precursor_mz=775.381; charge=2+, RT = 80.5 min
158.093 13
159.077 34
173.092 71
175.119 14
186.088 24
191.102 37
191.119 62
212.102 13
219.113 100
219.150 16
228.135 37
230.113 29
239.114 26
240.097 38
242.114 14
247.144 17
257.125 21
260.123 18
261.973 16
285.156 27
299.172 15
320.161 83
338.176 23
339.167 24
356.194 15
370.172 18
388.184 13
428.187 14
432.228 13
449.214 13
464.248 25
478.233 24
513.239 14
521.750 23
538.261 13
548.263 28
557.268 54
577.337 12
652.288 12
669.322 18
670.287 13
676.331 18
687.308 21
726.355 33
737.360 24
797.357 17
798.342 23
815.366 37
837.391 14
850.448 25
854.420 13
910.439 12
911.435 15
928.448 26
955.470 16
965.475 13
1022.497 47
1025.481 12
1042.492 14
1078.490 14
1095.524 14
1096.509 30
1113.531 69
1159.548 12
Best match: SATQGNQQINAVFAT (prob. 99%)
Theoretical neutral mass: 1548.7532 Da | Bonds covered: 9 of 14 | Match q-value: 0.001 | Neutral mass: 1548.747 Da | Peptide ends: one end was not made by the enzyme
Annotated peaks:
- y3-H2O+, 320.16
- y2-H2O+, 173.09
- b11+, 1113.53
- b8+, 815.37
- y2+, 191.10
- b2+, 159.08
- b11-NH3+, 1096.51
- int(NAV), 285.16
- b9+, 928.45
- b8-NH3+, 798.34
- b7+, 687.31
- b3+, 260.12
- b4-H2O+, 370.17
- b8-H2O+, 797.36
- int(INA), 299.17
- int(QIN), 356.19
- int(QGNQ), 428.19
- b11-H2O+, 1095.52
- b3-H2O+, 242.11
- b10+, 1042.49
- b4+, 388.18
- int(NAVF), 432.23
- b9-H2O+, 910.44

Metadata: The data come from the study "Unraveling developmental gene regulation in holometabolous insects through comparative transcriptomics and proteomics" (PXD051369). This one is from Bombyx mori. Conditions of this sample: material: whole animal; time: egg, freshly laid (white); stage: egg. The proteins were cleaved with trypsin. These are HCD spectra acquired on Orbitrap Exploris 480.